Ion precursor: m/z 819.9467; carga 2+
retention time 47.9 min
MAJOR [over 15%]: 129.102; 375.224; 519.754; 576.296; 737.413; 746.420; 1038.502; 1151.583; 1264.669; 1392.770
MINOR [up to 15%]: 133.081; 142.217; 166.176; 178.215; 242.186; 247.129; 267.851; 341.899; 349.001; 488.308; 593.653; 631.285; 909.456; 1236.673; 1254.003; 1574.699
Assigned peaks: 247.129 y2 +VE, 375.224 y3 +K, 488.308 y4 +L, 909.456 b7, 1038.502 b8 +E, 519.754 b8++, 1151.583 b9 +I, 576.296 b9++, 1264.669 b10 +L, 1392.770 b11 +K, 746.420 b12++ +V, 737.413 b12-H2O++, 1236.673 a10, 242.186 internal-LK
Rank 1: NNRFYTIEILKVE (0.99)
Elemental formula: C75H119N19O22
Monoisotopic mass: 1637.8777 Da
Mass error: +0.7 ppm
Backbone bonds with an ion: 6 of 12
Protein: Prolactin-inducible protein (PIP, P12273)
Protein positions: 134-146

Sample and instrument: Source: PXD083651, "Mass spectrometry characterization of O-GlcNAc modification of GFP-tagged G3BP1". The study covers Homo sapiens and Rattus norvegicus. Sample details: strain: H9c2; material: cardiomyoblast cells, GFP-Trap eluate gel band; genotype: overexpression of human EGFP-G3BP1 (adenovirus); dose: MOI 50; time: 24 h after transduction; medium: DMEM with 10% fetal bovine serum; extract: GFP-Trap pull-down, in-gel trypsin digest; fraction: gel bands a-b (~79 kDa doublet). The proteins underwent trypsin digestion. The spectra come from Orbitrap Fusion Lumos, and fragmentation was by HCD.